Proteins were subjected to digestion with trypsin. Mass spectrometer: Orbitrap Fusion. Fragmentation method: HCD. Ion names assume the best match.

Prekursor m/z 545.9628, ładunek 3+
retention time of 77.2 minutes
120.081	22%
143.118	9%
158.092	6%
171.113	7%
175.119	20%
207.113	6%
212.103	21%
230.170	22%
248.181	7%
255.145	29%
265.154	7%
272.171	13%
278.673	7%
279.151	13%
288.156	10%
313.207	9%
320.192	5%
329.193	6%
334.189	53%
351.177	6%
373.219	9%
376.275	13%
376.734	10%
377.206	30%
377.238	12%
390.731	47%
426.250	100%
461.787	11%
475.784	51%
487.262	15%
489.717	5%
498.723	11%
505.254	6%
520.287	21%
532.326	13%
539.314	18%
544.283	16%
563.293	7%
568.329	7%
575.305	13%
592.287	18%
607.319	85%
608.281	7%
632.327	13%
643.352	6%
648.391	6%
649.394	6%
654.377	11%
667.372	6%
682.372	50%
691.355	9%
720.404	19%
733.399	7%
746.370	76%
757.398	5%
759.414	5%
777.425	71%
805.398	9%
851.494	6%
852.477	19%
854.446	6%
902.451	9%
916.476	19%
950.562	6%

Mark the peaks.
607.32 (y5+), 746.37 (b5+), 777.43 (y7+), 682.37 (b5-CH4SO+), 377.21 (b1+), 255.15 (y2-NH3+), 120.08 (imm F), 230.17 (whole tag), 520.29 (y4+), 175.12 (y1+), 916.48 (b7+), 852.48 (b7-CH4SO+), 720.40 (y6+), 272.17 (y2+), 632.33 (b4+), 575.31 (b3+), 373.22 (y3+), 568.33 (b4-CH4SO+), 158.09 (y1-NH3+), 759.41 (y7-H2O+)

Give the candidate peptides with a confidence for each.
[+229.1629]-M[+15.9949]PTGNIGISFTPR
Assignment confidence: high